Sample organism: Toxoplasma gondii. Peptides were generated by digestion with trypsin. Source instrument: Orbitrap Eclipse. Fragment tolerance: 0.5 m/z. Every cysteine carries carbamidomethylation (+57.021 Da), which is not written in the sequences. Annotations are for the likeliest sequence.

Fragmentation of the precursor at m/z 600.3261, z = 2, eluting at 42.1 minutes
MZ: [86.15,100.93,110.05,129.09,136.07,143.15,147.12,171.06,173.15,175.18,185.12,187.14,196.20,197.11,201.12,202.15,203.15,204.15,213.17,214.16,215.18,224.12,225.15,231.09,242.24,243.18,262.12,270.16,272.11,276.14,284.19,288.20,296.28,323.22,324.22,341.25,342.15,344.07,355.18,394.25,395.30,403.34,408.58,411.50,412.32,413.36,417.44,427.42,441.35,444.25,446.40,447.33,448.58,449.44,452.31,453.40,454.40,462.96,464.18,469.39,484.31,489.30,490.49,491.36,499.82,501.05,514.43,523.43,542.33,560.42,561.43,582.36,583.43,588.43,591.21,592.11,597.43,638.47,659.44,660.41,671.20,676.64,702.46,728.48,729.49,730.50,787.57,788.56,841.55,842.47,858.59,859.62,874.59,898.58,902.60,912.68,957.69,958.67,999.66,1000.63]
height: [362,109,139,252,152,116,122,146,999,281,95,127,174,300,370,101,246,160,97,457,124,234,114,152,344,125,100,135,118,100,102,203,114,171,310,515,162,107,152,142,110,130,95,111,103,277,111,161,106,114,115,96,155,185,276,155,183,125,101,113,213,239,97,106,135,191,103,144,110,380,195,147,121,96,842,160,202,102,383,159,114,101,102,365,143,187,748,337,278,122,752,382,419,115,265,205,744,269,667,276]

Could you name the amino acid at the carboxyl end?
K, lysine.

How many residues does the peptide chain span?
11 residues in total.

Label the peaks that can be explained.
- 86.15: immonium L/I
- 147.12: y1
- 173.15: a2
- 201.12: b2
- 270.16: b3-H2O
- 276.14: y2
- 288.20: b3
- 341.25: b4-H2O
- 413.36: y3
- 454.40: b5-H2O
- 484.31: y4
- 591.21: p-H2O++
- 597.43: y5
- 728.48: y6
- 729.49: y6 isotope
- 787.57: b8
- 788.56: b8 isotope
- 841.55: y7
- 842.47: y7 isotope
- 912.68: y8
- 999.66: y9
- 1000.63: y9 isotope

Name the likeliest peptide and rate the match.
SLSALMLAHEK (very high)

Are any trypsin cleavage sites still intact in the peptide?
No site was missed.

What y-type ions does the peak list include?
y1, y2, y3, y4, y5, y6, y7, y8 and y9.

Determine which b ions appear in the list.
b2, b3 and b8.